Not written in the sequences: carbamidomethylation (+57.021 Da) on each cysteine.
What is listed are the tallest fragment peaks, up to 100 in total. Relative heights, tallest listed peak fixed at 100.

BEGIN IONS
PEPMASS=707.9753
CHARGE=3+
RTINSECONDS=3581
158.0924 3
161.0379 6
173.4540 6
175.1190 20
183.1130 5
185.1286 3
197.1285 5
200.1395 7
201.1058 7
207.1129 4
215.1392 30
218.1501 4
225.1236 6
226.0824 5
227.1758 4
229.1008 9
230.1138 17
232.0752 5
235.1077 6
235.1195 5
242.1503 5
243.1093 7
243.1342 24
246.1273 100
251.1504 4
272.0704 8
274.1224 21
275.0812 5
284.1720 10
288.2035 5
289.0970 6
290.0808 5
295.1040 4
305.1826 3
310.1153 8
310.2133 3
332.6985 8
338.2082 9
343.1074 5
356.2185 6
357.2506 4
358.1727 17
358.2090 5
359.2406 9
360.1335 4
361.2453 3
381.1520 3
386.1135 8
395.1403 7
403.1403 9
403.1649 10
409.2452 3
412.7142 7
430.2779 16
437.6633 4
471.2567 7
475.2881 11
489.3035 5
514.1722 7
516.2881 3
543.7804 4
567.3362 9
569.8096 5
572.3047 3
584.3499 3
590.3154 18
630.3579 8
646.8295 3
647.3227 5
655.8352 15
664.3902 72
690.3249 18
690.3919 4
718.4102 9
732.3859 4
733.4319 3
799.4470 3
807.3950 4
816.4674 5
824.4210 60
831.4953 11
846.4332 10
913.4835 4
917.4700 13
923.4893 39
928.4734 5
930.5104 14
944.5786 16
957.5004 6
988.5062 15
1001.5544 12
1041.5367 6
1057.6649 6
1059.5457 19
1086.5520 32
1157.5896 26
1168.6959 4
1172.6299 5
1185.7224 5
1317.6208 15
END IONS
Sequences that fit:
1) CIECNQCAYVCPHAAIR, probability 99%
Modified residues: only the fixed ones
Monoisotopic mass: 2120.9013 Da
Error: +1.3 ppm
Cleavages seen: 13 of 16
Protein: Pyruvate synthase (nifJ, D5RDA3)
Neutral mass: 2120.904 Da
Order not shown by the fragments: C1-I2, C4-Q6
Identified fragments: [(246.1273, "a(2)"), (664.3902, "y(6)"), (824.4210, "y(7)"), (923.4893, "y(8)"), (1086.5520, "y(9)"), (215.1392, "internal-IE-CO"), (1157.5896, "y(10)"), (243.1342, "internal-IE"), (274.1224, "b(2)"), (175.1190, "y(1)"), (430.2779, "y(4)"), (1317.6208, "y(11)"), (284.1720, "y(5)++"), (403.1649, "b(3)"), (359.2406, "y(3)"), (403.1403, "internal-CNQ"), (567.3362, "y(5)"), (272.0704, "internal-EC-H2O"), (332.6985, "y(6)++"), (412.7142, "y(7)++"), (395.1403, "internal-CAY"), (243.1093, "internal-NQ"), (235.1077, "internal-AY"), (225.1236, "internal-IE-H2O"), (289.0970, "internal-QC"), (275.0812, "internal-CN"), (232.0752, "internal-CA"), (290.0808, "internal-EC"), (288.2035, "y(2)"), (235.1195, "internal-PH"), (543.7804, "y(9)++"), (360.1335, "internal-QCA"), (207.1129, "internal-AY-CO"), (807.3950, "y(7)-NH3"), (185.1286, "internal-AI"), (158.0924, "y(1)-NH3")]

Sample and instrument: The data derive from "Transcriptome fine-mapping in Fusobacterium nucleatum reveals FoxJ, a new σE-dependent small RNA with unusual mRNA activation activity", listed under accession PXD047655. Sample species: Fusobacterium nucleatum subsp. nucleatum ATCC 23726. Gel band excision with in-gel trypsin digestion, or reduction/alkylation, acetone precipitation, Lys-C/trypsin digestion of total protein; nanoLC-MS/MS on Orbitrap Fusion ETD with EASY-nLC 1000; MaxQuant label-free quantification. The sample: strain: ATCC 23726; material: cells; genome: NZ_CP028109.1. Digestion of the proteins employed trypsin. Note that the data were acquired on Orbitrap Fusion with HCD fragmentation.